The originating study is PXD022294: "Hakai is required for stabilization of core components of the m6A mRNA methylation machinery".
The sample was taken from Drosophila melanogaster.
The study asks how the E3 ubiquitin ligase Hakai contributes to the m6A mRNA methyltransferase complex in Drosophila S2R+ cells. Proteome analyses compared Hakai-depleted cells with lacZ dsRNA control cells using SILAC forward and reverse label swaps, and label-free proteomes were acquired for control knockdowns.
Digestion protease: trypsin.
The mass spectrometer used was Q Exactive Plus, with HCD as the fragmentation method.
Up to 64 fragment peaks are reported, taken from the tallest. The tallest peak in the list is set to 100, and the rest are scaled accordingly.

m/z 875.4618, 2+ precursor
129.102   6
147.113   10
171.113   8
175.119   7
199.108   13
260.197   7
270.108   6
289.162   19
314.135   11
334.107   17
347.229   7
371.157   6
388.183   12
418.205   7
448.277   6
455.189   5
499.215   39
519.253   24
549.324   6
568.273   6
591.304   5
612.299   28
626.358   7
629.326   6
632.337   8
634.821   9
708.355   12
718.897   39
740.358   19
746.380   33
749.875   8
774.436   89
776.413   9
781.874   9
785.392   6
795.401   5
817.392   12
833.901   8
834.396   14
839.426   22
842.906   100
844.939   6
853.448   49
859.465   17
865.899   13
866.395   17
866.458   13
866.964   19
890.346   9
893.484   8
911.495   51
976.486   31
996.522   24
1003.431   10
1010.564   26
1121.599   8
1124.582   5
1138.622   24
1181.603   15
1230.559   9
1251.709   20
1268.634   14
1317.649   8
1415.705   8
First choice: (+26)-TADGQLQVHPQTTSLK
Posterior probability: 0.85
Close rivals: none close
Theoretical neutral mass: 1748.9057 Da
Error: +1.9 ppm
Matched intensity: 50%
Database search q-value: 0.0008
Species: Drosophila melanogaster
Order taken from the database: T1-A2, P10-Q11
Fragment annotation:
| m/z | ion |
|---|---|
| 147.113 | y1 |
| 260.197 | y2 |
| 347.229 | y3 |
| 448.277 | y4 |
| 549.324 | y5 |
| 774.436 | y7 |
| 911.495 | y8 |
| 1010.564 | y9 |
| 1138.622 | y10 |
| 1251.709 | y11 |
| 626.358 | y11 2+ |
| 718.897 | y13 2+ |
| 776.413 | y14 2+ |
| 199.108 | b2 |
| 314.135 | b3 |
| 371.157 | b4 |
| 499.215 | b5 |
| 612.299 | b6 |
| 740.358 | b7 |
| 839.426 | b8 |
| 976.486 | b9 |
| 129.102 | y1-H2O |
| 893.484 | y8-H2O |
| 1121.599 | y10-NH3 |
| 171.113 | a2 |
| 866.458 | precursor-H2O 2+ |
| 866.964 | precursor-H2O 2+ isotope |